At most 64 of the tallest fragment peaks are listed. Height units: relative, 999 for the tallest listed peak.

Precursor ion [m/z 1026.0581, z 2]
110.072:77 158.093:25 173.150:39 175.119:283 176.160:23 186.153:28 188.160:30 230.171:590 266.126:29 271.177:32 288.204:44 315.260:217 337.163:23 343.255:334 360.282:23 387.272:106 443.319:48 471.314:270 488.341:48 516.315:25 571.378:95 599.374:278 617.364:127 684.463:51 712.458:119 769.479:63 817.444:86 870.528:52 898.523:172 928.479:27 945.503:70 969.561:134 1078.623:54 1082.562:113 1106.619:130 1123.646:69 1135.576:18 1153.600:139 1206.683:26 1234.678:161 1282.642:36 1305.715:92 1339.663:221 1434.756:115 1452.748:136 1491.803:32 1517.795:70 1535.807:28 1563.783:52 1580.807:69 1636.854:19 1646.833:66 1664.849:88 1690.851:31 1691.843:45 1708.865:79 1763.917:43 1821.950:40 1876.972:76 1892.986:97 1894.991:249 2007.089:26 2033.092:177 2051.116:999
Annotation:
110.072 → H immonium
158.093 → y1-NH3+
175.119 → y1+
230.171 → whole tag
266.126 → internal HQ
271.177 → y2-NH3+
288.204 → y2+
315.260 → a1+
337.163 → internal AHQ
343.255 → b1+
387.272 → y3+
443.319 → a2+
471.314 → b2+
516.315 → y4+
571.378 → a3+
599.374 → b3+
617.364 → y5+
684.463 → a4+
712.458 → b4+
769.479 → b5+
817.444 → y7+
870.528 → a6+
898.523 → b6+
928.479 → y8-NH3+
945.503 → y8+
969.561 → b7+
1078.623 → a8+
1082.562 → y9+
1106.619 → b8+
1153.600 → y10+
1206.683 → a9+
1234.678 → b9+
1282.642 → y11+
1305.715 → b10+
1339.663 → y12+
1434.756 → b11+
1452.748 → y13+
1517.795 → b12-H2O+
1535.807 → b12+
1563.783 → y14-NH3+
1580.807 → y14+
1636.854 → a13+
1646.833 → b13-H2O+
1664.849 → b13+
1690.851 → y15-H2O+
1691.843 → y15-NH3+
1708.865 → y15+
1763.917 → b14+
2051.116 → p+
Possible sequences: {"[TMT6plex]-LQQLGEAHQAETEVLR": 0.99}
Modified residues: a TMT 6/10/11-plex tag on the N-terminus | Elemental formula: C85[13C]4H148N25[15N]O29 | Precursor mass error: +0.3 ppm | Backbone bonds with an ion: 15 of 15 | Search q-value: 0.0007 | Species: Homo sapiens | Neutral mass: 2050.102 Da | Residues the ladder does not order: none

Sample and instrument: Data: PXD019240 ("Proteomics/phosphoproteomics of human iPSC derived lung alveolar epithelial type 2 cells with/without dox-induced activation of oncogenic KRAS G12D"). The material is from Homo sapiens. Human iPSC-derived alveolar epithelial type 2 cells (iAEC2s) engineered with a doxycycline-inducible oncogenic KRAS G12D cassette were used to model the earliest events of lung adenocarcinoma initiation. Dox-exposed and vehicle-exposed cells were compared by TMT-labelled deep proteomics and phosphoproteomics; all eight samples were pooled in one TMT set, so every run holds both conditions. Conditions of this sample: strain: iPSC line with NKX2-1 GFP and SFTPC tdTomato reporters; material: iPSC-derived alveolar epithelial type 2 cells; genotype: doxycycline-inducible KRAS G12D in AAVS1; extract: whole proteome; tmt mix: doxycycline vs vehicle. Digested with trypsin. Source instrument: Q Exactive HF-X. Processing: isotope clusters collapsed and converted to charge 1; other peaks left as measured.